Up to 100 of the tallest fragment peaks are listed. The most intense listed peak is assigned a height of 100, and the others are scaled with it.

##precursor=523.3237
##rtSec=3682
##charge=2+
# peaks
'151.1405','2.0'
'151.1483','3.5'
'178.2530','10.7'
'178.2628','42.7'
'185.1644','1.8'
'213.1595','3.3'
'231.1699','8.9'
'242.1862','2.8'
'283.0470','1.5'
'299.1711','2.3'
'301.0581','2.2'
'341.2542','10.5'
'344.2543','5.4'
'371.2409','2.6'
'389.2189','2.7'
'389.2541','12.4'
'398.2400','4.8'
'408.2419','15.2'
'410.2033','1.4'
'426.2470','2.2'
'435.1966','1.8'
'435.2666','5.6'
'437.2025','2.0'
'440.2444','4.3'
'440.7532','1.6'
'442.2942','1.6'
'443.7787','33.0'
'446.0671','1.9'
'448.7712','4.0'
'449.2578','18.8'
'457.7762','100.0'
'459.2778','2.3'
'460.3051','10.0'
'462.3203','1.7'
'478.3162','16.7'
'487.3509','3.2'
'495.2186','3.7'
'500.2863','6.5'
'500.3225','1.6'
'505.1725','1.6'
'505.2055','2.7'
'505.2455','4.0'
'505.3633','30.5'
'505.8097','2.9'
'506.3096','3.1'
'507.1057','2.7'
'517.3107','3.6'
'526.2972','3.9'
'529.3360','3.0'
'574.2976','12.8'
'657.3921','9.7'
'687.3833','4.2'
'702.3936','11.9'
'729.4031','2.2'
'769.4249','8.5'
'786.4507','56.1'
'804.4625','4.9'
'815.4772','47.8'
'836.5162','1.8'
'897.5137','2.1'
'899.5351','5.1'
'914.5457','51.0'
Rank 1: KLFQGQLVL, probability 0.99
Theoretical neutral mass: 1044.6332 Da; Error: -0.3 ppm; Protein match: Ubiquitin carboxyl-terminal hydrolase 1 (USP1, O94782); Protein positions: 428-436; Order not fixed by the main ion series: K1-L2, G5-Q6
Assignments:
y2-H2O	213.1595
y2	231.1699
b2	242.1862
internal GQL	299.1711
y3	344.2543
b3-H2O	371.2409
internal LFQ	389.2189
b3	389.2541
internal GQLV	398.2400
b7^2	408.2419
b8-H2O^2	448.7712
b8^2	457.7762
b4-NH3	500.2863
b4	517.3107
y5	529.3360
y6	657.3921
b6	702.3936
y7	804.4625
b7	815.4772
b8-NH3	897.5137
b8	914.5457

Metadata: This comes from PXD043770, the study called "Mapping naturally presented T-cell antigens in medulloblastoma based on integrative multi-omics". Sample from Homo sapiens. Conditions of this sample: material: brain tumor tissue; clinical group: medulloblastoma; extract: HLA class I immunoprecipitation (W6/32). The workflow contained no protease digestion step. Fragmentation was carried out by CID, with Orbitrap Fusion Lumos as the instrument.